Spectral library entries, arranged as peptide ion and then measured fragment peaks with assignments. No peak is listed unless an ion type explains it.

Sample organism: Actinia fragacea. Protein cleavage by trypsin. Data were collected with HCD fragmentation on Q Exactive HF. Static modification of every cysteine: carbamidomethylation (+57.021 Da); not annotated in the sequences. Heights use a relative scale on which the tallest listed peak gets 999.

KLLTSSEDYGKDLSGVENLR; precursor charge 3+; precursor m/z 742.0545
101.108 168 a1
136.076 325 imm Y
175.119 220 y1
186.124 246 internal-GK
201.124 78 internal-LS
224.176 104 b2-H2O
225.160 111 b2-NH3
227.176 74 internal-LL
242.187 199 b2
337.260 115 b3-H2O
355.271 206 b3
402.247 133 y3
419.141 68 internal-SSED
456.318 72 b4
464.214 80 internal-DYGK
531.289 186 y4
565.812 115 y10++
630.354 96 y5
660.826 86 b12-NH3++
669.333 263 b12++
675.855 252 y12++
687.379 570 y6
725.875 75 b13++
733.373 72 y13++
733.871 90 y13++ isotope
736.047 97 prec-H2O+++
736.382 211 prec-NH3+++
774.411 999 y7
841.404 141 y15++
874.452 259 b8
884.921 246 y16++
887.495 485 y8
926.442 71 y17-H2O++
935.443 464 y17++
982.982 82 y18-H2O++
991.986 626 y18++
1002.522 785 y9
1037.520 93 b9
1048.529 300 y19++
1094.537 104 b10
1130.609 88 y10
1187.638 223 y11
1350.701 108 y12
1465.724 76 y13
Probability correct: 0.99

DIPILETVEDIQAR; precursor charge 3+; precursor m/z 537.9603
101.071 34 imm Q
102.056 109 imm E
158.093 20 y1-NH3
175.119 142 y1
183.150 383 internal-IP-CO
201.124 999 a2
211.145 314 internal-IP
227.176 26 internal-IL
229.119 156 b2
229.130 24 y2-NH3
242.150 26 internal-IQ
243.135 47 internal-LE
245.077 40 internal-ED
246.157 113 y2
312.156 40 internal-ETV-H2O
324.229 131 internal-IPI
326.172 78 b3
330.167 20 internal-ETV
344.182 31 internal-LET
357.187 50 y3-NH3
374.215 250 y3
439.255 37 b4
453.271 146 internal-PILE
470.272 20 y4-NH3
487.299 235 y4
552.342 31 b5
554.319 123 internal-PILET
602.326 351 y5
653.387 29 internal-PILETV
692.377 26 y12++
713.356 76 y6-H2O
731.368 448 y6
830.436 95 y7
931.483 131 y8
1042.509 27 y9-H2O
1060.525 126 y9
1173.612 205 y10
1286.686 21 y11
Probability correct: 0.99

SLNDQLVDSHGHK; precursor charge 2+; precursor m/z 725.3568
101.072 102 imm Q
110.072 164 imm H
129.103 207 y1-H2O
130.087 67 y1-NH3
147.113 166 y1
173.129 999 a2
195.088 105 internal-HG
201.124 409 b2
228.135 61 internal-LN
230.078 141 internal-ND
244.093 94 internal-DQ
266.162 88 y2-H2O
284.172 112 y2
315.167 98 b3
341.194 208 y3
343.161 47 internal-LND
358.136 235 internal-NDQ
430.194 197 b4
471.220 98 internal-LNDQ
478.253 129 y4
501.759 88 y9-H2O++
502.254 107 y9-NH3++
510.764 65 y9++
540.241 53 b5-H2O
541.226 83 b5-NH3
558.254 99 b5
565.284 369 y5
568.278 81 y10++
616.789 106 y11-NH3++
625.298 230 y11++
653.324 60 b6-H2O
654.308 58 b6-NH3
662.300 79 y6-H2O
671.336 88 b6
680.311 587 y6
716.351 71 prec-H2O++
716.848 142 prec-NH3++
761.370 146 y7-H2O
779.380 774 y7
892.464 557 y8
1002.505 96 y9-H2O
1003.497 212 y9-NH3
1020.522 147 y9
1135.548 280 y10
1231.575 54 y11-H2O
1232.562 82 y11-NH3
1249.590 253 y11
Probability correct: 0.99

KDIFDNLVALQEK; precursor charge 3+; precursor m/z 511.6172
101.072 199 imm Q
102.056 174 imm E
120.081 327 imm F
129.103 253 y1-H2O
130.087 104 y1-NH3
147.113 219 y1
157.134 91 internal-AL-CO
185.129 97 internal-AL
201.124 242 internal-DI-CO
228.135 55 internal-NL
229.119 86 internal-DI
230.078 56 internal-DN
242.150 97 internal-LQ
244.130 62 b2
258.109 125 internal-QE
258.145 135 y2-H2O
276.156 176 y2
313.188 130 internal-ALQ
357.214 119 b3
386.204 136 y3-H2O
387.187 194 y3-NH3
404.214 124 y3
442.230 68 internal-DNLV
504.282 120 b4
517.299 258 y4
588.335 999 y5
619.310 149 b5
687.404 396 y6
716.325 258 b6-NH3
733.352 375 b6
818.440 74 a7
829.408 122 b7-NH3
846.436 286 b7
Probability correct: 0.99

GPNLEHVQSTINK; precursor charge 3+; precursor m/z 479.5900
101.072 128 imm Q
102.056 119 imm E
110.072 290 imm H
127.087 456 a2
129.103 999 y1-H2O
130.087 269 y1-NH3
147.113 468 y1
155.082 178 b2
244.130 131 y2-NH3
261.156 187 y2
463.757 98 y8++
562.320 222 y5
641.842 134 y11++
690.378 99 y6
789.446 71 y7
Probability correct: 0.99